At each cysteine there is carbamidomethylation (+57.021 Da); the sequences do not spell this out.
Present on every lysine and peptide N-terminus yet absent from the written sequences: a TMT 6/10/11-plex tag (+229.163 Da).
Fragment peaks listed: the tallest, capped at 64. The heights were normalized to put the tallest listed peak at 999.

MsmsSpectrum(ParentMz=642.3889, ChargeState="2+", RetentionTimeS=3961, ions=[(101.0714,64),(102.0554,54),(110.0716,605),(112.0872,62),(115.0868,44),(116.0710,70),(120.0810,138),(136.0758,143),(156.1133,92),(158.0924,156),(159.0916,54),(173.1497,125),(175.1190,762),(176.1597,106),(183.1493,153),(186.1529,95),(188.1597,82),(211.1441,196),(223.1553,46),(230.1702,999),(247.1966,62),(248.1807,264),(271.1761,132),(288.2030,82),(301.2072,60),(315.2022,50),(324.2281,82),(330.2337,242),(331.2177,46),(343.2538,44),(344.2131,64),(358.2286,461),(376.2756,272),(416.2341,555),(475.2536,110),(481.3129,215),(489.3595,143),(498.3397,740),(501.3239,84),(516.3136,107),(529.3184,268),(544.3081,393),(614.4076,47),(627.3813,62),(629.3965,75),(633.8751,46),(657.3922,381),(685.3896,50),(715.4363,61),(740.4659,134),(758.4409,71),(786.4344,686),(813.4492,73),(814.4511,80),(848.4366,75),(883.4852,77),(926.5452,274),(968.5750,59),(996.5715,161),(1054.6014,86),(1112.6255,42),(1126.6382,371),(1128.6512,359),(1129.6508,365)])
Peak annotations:
101.0714 → Imm-Q
102.0554 → Imm-E
112.0872 → Imm-R-NH3
158.0924 → y1-NH3
159.0916 → Imm-W
175.1190 → y1
183.1493 → int(PL-CO)
211.1441 → int(PL)
230.1702 → tag ion
271.1761 → y2-NH3
288.2030 → y2
324.2281 → int(PLL)
330.2337 → a1
358.2286 → b1
481.3129 → y4-NH3
498.3397 → y4
516.3136 → a2
544.3081 → b2
627.3813 → y5
629.3965 → a3
633.8751 → precursor-NH3^2+
657.3922 → b3
740.4659 → y6
758.4409 → a4
786.4344 → b4
883.4852 → b5
926.5452 → y7
968.5750 → a6
996.5715 → b6
Match: QWLEPLLR 0.99
PTMs: only the fixed ones; Precursor mass error: +2.5 ppm; Explained intensity: 57%; Bond coverage: 7 of 7; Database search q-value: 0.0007; From protein: Acyl-CoA dehydrogenase family member 11 (Acad11, Q80XL6); Observed mass: 1282.763 Da

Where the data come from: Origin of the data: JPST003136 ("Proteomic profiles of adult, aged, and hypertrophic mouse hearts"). The sample material stems from Mus musculus. Sample details: strain: C57BL/6J; material: heart left ventricle. Proteolysis: trypsin. The measurements used Q Exactive as the mass spectrometer and HCD for fragmentation.